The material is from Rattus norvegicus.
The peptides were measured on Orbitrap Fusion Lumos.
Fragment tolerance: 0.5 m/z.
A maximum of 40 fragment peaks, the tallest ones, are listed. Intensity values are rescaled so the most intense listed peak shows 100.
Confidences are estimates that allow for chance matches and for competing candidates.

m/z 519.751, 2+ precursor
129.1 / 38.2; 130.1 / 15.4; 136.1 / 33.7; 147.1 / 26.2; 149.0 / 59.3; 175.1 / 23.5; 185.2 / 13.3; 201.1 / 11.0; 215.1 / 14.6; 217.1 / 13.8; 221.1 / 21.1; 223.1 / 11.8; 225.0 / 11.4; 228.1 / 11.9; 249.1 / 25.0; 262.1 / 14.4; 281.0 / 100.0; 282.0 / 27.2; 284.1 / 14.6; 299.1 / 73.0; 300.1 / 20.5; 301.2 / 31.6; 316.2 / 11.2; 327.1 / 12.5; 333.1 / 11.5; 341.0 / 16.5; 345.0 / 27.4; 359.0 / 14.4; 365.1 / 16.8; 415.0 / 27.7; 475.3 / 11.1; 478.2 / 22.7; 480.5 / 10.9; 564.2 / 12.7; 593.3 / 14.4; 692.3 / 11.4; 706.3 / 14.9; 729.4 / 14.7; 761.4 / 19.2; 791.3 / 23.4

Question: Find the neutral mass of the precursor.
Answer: That works out to 1037.487 Da: (m/z − 1.00728) × 2.

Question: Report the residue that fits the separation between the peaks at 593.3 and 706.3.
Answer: gap=113.0; residue=leucine or isoleucine (L/I); residue mass=113.1

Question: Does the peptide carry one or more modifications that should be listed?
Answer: Yep: oxidation on M1.

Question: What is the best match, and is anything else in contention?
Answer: M[Oxidation]NALDLSMK (99%)

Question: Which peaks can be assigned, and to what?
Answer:
y1-18: 129.1
y1: 147.1
y4: 478.2
b7: 761.4
y3: 365.1
y6: 706.3
b2: 262.1
y5: 593.3
b3: 333.1
b3-17: 316.2

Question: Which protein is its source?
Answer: Heme oxygenase 2 (Hmox2, P23711), residues 205 to 213.

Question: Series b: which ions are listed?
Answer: b2, b3 and b7.

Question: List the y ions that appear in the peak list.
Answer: y1, y3, y4, y5 and y6.